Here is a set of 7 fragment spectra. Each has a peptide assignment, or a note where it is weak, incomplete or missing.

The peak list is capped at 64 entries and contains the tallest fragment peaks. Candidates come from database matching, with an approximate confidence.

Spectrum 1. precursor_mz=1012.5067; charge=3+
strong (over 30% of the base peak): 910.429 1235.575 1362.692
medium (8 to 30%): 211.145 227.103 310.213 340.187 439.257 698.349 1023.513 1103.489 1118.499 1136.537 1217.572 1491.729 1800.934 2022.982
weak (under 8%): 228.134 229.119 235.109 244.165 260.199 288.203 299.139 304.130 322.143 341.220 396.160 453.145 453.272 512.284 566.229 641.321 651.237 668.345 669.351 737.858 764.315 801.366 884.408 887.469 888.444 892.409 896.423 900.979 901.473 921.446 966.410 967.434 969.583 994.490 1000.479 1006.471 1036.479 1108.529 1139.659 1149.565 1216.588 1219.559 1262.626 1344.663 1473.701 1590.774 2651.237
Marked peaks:
211.145,internal-PI
227.103,internal-EP
229.119,internal-VE
235.109,b2
260.199,y2
304.130,b3-H2O
310.213,internal-IVP
322.143,b3
340.187,internal-PEI
439.257,internal-PIVE
453.272,internal-PEIL
512.284,y4
641.321,y5
651.237,internal-PDGEHD
698.349,y6
737.858,y13-NH3++
892.409,y8-H2O
900.979,y16++
901.473,y16++ isotope
910.429,y8
966.410,b8
1006.471,y9-NH3
1023.513,y9
1118.499,b10-H2O
1217.572,b11-H2O
1235.575,b11
1344.663,y12-H2O
1362.692,y12
1473.701,y13-H2O
1491.729,y13
1590.774,y14
1800.934,y16
Peptide candidates:
* YASIC[Carbamidomethyl]QQN[Deamidated]GIVPIVEPEILPDGEHDLK | 90%
* YASIC[Carbamidomethyl]Q[Deamidated]QNGIVPIVEPEILPDGEHDLK | 5%
Positional isomers that this scan does not fully resolve.
Monoisotopic mass: 3034.4958 Da

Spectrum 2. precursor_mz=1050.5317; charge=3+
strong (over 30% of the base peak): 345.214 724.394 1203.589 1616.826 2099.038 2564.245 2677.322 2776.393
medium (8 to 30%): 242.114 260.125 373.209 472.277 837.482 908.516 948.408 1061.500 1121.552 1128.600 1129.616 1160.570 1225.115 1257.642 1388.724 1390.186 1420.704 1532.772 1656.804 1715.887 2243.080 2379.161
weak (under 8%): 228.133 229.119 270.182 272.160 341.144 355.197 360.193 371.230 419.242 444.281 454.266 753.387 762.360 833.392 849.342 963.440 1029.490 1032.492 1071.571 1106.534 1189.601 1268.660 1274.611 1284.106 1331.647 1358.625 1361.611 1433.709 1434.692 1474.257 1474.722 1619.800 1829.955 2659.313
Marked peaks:
229.119,internal-LD
242.114,b3-H2O
260.125,b3
270.182,internal-GIV
272.160,internal-TGI
345.214,a4
355.197,b4-H2O
360.193,internal-PVY
371.230,internal-TGIV
373.209,b4
419.242,y3
444.281,a5
454.266,b5-H2O
472.277,b5
724.394,y6
837.482,y7
908.516,y8
1071.571,y9
1128.600,y10
1257.642,y11
1274.611,y24-NH3++
1420.704,y12
1434.692,b15
1474.257,y28++
1616.826,y14
1715.887,y15
2379.161,y22
Peptide candidates:
* TTGIVLDAGDGVTHN[Ammonia-loss]VPVYEGYALPHAIMR | 45%

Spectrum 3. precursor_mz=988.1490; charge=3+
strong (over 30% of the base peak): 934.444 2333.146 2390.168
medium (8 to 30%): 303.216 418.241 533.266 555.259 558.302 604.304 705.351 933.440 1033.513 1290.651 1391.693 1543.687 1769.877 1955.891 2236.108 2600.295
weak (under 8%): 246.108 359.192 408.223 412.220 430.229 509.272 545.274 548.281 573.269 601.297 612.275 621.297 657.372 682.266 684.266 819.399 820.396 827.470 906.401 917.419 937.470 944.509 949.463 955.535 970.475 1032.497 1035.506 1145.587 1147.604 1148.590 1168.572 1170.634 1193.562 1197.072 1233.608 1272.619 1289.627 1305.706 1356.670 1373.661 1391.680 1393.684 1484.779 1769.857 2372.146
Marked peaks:
509.272,b6-CH4SO
545.274,a6
555.259,b6-H2O
558.302,y6
573.269,b6
612.275,b7-H2O
657.372,y7
820.396,y18-NH3++
827.470,y9
949.463,y21++
955.535,y10
1033.513,y23++
1170.634,y13
1193.562,b14
1356.670,y15
1484.779,y16
1769.877,y19
2236.108,y25
2333.146,y26
2372.146,y27-H2O
2390.168,y27
2600.295,y29
Peptide candidates:
* GM[Oxidation]TGPIGPP[Oxidation]GPAGAP[Oxidation]GDKGESGAQGLVGPTGAR | 30%
* GMTGP[Oxidation]IGPP[Oxidation]GPAGAP[Oxidation]GDKGESGAQGLVGPTGAR | 5%
Positional isomers that this scan does not fully resolve.

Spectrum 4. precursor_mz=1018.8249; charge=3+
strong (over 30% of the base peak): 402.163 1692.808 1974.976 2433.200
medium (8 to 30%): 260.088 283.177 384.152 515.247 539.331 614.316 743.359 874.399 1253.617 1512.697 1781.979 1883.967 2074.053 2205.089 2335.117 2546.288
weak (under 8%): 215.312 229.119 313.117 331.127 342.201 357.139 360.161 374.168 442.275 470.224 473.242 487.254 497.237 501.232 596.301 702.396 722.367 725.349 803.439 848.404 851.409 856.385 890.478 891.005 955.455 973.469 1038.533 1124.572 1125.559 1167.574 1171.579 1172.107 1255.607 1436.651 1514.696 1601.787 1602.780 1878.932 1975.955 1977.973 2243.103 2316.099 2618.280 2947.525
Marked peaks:
260.088,b3
283.177,internal-GKP
313.117,b4-H2O
331.127,b4
342.201,internal-IVE
360.161,internal-VEM
374.168,a5
384.152,b5-H2O
402.163,b5
442.275,y4
473.242,internal-IVEM
487.254,a6
497.237,b6-H2O
515.247,b6
539.331,y5
596.301,b7-H2O
614.316,b7
702.396,y6
725.349,b8-H2O
743.359,b8
856.385,b9-H2O
874.399,b9
Peptide candidates:
* SGDAAIVEMIP[Oxidation]GKPMC[Carbamidomethyl]VESFSEYPPLGR isolated at M+1 | 65%
* SGDAAIVEMIPGKPM[Oxidation]C[Carbamidomethyl]VESFSEYPPLGR isolated at M+1 | 20%
Positional isomers that this scan does not fully resolve.

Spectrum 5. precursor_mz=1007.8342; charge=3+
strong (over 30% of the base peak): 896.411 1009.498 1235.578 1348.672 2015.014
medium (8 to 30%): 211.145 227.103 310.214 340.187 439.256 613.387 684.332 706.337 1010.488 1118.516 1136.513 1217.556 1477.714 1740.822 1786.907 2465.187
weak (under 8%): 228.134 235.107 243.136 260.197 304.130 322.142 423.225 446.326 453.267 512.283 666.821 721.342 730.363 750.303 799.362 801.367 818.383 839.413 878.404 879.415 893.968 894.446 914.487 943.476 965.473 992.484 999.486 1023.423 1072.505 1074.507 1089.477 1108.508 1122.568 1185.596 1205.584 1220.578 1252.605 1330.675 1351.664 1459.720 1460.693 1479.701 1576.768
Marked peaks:
211.145,internal-PI
227.103,internal-EP
235.107,b2
243.136,internal-EI
260.197,y2
304.130,b3-H2O
310.214,internal-LVP
322.142,b3
340.187,internal-PEI
439.256,internal-PIVE
512.283,y4
684.332,y6
730.363,y13-H2O++
799.362,y7
878.404,y8-H2O
879.415,y8-H2O isotope
893.968,y16++
896.411,y8
992.484,y9-NH3
1009.498,y9
1023.423,b9
1108.508,a10
1122.568,y10
1136.513,b10
1217.556,b11-H2O
1235.578,b11
1330.675,y12-H2O
1348.672,y12
1459.720,y13-H2O
1460.693,y13-NH3
1477.714,y13
1576.768,y14
1786.907,y16
Peptide candidates:
* YASIC[Carbamidomethyl]QQN[Deamidated]GLVPIVEPEILPDGDHDLK | 80%
* YASIC[Carbamidomethyl]QQ[Deamidated]NGLVPIVEPEILPDGDHDLK | 10%
* YASIC[Carbamidomethyl]Q[Deamidated]QNGLVPIVEPEILPDGDHDLK | 10%
Positional isomers that this scan does not fully resolve.

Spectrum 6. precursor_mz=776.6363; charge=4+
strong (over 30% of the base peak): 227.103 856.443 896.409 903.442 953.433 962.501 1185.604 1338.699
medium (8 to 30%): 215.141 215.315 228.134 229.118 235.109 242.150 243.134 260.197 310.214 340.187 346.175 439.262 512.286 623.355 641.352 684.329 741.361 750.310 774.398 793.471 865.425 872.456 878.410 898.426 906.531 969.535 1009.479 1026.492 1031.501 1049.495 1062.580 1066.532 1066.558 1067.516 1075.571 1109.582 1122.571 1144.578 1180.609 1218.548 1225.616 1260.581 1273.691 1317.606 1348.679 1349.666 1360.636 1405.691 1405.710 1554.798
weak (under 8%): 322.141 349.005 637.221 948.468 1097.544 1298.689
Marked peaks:
235.109,b2
260.197,y2
310.214,internal-IVP
322.141,b3
340.187,internal-PEI
512.286,y4
637.221,internal-PDGDHD
684.329,y6
878.410,y8-H2O
896.409,y8
1009.479,y9
1122.571,y10
1144.578,b20-NH3++
1218.548,b10
1317.606,b11
1348.679,y12
Peptide candidates:
* YASIC[Carbamidomethyl]QMH[Carbamidomethyl]GIVPIVEPEILPDGDHDLK | 25%
* YASIC[Carbamidomethyl]QM[Carbamidomethyl]HGIVPIVEPEILPDGDHDLK | 15%
Positional isomers that this scan does not fully resolve.

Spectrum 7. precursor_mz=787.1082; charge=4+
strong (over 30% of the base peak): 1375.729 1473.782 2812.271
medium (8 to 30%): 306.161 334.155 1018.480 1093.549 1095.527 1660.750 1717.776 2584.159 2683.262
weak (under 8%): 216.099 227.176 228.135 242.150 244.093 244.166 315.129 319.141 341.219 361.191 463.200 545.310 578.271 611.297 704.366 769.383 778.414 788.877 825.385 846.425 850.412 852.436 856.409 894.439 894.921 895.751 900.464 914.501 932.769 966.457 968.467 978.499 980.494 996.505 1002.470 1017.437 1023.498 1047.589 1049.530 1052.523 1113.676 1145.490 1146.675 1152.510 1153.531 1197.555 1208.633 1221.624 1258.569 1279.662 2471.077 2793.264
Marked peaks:
306.161,a2
334.155,b2
463.200,b3
578.271,y10++
846.425,y7
1018.480,y9
1660.750,y15
2471.077,y22
2584.159,y23
2683.262,y24
2812.271,y25
Peptide candidates:
* FWEVISDEH[Carbamidomethyl]GIDPTGSYHGDSDLQLDR | 20%
* FWEVISD[Carbamidomethyl]EHGIDPTGSYHGDSDLQLDR | 5%
* FWEVISDEHGID[Carbamidomethyl]PTGSYHGDSDLQLDR | 5%
Positional isomers that this scan does not fully resolve.

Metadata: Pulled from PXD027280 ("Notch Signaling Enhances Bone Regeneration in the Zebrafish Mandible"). Species of origin: Danio rerio. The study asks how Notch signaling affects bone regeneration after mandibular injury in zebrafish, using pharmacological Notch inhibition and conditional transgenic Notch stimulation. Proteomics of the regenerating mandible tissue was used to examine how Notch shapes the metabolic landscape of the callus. Proteins were cut into peptides with trypsin. For these measurements the instrument was Q Exactive HF. Charge deconvolution was applied to those fragments whose charge was readable.